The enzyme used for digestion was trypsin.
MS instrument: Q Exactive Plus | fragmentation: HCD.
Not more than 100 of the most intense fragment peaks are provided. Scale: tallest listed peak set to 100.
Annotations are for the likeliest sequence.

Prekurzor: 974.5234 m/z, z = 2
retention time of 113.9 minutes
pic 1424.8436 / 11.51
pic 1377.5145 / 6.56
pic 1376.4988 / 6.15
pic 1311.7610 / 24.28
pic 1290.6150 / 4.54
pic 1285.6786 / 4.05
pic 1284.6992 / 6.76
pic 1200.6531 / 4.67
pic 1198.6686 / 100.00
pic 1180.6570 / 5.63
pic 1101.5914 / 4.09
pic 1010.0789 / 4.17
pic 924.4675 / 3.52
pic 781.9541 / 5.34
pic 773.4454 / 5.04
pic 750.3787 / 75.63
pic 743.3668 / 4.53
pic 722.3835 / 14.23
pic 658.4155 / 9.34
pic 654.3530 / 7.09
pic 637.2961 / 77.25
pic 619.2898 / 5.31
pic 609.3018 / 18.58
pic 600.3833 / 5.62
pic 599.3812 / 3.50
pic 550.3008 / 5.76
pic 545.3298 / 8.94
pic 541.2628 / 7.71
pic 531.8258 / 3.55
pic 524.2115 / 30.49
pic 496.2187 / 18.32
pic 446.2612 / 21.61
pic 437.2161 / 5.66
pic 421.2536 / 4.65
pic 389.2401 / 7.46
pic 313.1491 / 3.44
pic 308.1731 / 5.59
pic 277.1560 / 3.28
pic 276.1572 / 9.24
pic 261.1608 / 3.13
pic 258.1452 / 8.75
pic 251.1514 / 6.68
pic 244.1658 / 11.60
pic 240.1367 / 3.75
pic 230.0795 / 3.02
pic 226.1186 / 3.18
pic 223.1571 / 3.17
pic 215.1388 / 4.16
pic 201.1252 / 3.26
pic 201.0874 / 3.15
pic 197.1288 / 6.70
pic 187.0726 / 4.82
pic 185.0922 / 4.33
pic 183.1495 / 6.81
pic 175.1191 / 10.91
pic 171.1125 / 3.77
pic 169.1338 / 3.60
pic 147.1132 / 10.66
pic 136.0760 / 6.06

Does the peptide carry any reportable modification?
No modifications to list.

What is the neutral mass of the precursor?
Take the m/z, subtract 1.00728, multiply what remains by 2, and you get 1947.032 Da.

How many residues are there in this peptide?
Length: 18 residues.

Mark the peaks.
147.1132  y1 +K
276.1572  y2 +E
389.2401  y3 +L
446.2612  y4 +G
545.3298  y5 +V
658.4155  y6 +L
773.4454  y7 +D
1198.6686  y11
1311.7610  y12 +I
1424.8436  y13 +L
201.0874  b2 +AE
524.2115  b5 +EGH
637.2961  b6 +L
750.3787  b7 +I
258.1452  y2-H2O
1180.6570  y11-H2O
619.2898  b6-H2O
496.2187  a5
609.3018  a6
722.3835  a7
171.1125  internal GL
187.0726  internal EG
201.1252  internal SL
223.1571  internal HL-CO
226.1186  internal PQ
251.1514  internal HL
308.1731  internal GHL
313.1491  internal PQS
421.2536  internal GHLI
437.2161  internal EGHL
541.2628  internal PQSLD

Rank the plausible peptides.
AEEGHLIPQSLDLVGLEK
Match confidence: near certain, 99%

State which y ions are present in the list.
y1, y2, y3, y4, y5, y6, y7, y11, y12 and y13.

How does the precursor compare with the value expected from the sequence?
Expected m/z 974.5229; deviation +0.5 ppm.

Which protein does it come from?
Tyrosyl-DNA phosphodiesterase 2 (Tdp2, Q9JJX7), residues 332 to 349.

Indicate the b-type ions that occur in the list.
b2, b5, b6 and b7.